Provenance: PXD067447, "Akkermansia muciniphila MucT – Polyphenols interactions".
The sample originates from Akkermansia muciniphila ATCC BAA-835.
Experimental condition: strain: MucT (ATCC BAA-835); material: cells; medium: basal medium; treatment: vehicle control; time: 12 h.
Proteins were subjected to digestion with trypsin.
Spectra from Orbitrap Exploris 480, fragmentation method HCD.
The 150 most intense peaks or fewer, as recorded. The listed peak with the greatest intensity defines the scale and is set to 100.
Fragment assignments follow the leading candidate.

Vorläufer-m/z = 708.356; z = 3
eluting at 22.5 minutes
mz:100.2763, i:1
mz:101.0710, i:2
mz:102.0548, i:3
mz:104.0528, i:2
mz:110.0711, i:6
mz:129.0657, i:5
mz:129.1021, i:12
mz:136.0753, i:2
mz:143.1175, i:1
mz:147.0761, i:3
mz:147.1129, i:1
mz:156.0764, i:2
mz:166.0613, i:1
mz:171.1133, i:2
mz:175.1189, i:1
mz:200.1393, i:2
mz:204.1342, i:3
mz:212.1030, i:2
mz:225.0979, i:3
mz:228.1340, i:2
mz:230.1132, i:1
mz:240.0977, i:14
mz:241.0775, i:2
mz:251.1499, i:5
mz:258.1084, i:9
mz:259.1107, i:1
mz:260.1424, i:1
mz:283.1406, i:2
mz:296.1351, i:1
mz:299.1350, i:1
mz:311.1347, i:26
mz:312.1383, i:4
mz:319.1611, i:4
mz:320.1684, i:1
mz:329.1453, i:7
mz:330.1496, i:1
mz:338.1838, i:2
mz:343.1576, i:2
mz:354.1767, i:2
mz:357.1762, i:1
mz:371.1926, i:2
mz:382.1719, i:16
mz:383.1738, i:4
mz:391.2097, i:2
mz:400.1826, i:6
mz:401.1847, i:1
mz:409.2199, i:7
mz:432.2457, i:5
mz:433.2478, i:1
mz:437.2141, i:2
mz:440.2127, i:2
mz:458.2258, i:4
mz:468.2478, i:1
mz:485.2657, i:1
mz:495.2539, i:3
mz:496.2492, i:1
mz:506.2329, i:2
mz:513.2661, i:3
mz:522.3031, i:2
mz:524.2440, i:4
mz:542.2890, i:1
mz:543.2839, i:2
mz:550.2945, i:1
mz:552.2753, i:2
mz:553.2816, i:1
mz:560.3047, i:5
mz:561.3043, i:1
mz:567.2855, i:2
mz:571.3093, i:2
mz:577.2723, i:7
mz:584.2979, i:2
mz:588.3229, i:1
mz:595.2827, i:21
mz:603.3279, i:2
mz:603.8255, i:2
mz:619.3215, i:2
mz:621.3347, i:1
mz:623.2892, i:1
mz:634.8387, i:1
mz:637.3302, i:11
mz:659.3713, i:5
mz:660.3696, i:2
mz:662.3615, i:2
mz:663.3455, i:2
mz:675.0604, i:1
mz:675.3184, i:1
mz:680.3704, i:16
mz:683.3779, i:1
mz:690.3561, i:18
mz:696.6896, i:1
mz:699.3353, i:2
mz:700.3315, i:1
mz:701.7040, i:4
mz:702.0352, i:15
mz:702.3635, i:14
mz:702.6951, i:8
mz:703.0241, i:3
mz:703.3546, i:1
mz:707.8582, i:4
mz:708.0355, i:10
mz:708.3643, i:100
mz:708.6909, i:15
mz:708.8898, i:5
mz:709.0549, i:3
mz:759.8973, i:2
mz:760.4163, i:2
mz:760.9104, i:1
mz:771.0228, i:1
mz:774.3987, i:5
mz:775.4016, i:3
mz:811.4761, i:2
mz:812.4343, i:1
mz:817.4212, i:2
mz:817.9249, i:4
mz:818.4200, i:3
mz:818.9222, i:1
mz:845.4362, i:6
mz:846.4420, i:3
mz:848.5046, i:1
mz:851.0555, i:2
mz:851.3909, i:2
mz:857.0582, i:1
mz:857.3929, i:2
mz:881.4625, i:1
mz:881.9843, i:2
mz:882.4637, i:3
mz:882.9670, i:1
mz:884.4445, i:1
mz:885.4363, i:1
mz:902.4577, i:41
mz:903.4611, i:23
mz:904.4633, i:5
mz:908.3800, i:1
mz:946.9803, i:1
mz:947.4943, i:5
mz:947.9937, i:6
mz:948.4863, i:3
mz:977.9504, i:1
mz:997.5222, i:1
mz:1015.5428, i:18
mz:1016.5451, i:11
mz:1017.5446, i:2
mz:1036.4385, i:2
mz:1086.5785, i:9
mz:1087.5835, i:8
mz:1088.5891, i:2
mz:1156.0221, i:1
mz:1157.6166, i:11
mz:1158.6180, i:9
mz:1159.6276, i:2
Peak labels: 101.0710 [Q immonium] | 102.0548 [E immonium] | 110.0711 [H immonium] | 129.1021 [y1-H2O] | 136.0753 [Y immonium] | 147.1129 [y1] | 391.2097 [b3] | 506.2329 [b4] | 683.3779 [y6] | 811.4761 [y7] | 908.3800 [b8] | 1036.4385 [b9]
Putative IDs:
1) SRFDGDTEQYLKTLHGQK, highly likely
Modifications: none | Theoretical neutral mass: 2122.0443 Da | Cleavages seen: 7 of 17 | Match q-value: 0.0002 | Protein match: PpiC-type peptidyl-prolyl cis-trans isomerase (Amuc_0167, B2ULW7) | Observed mass: 2122.046 Da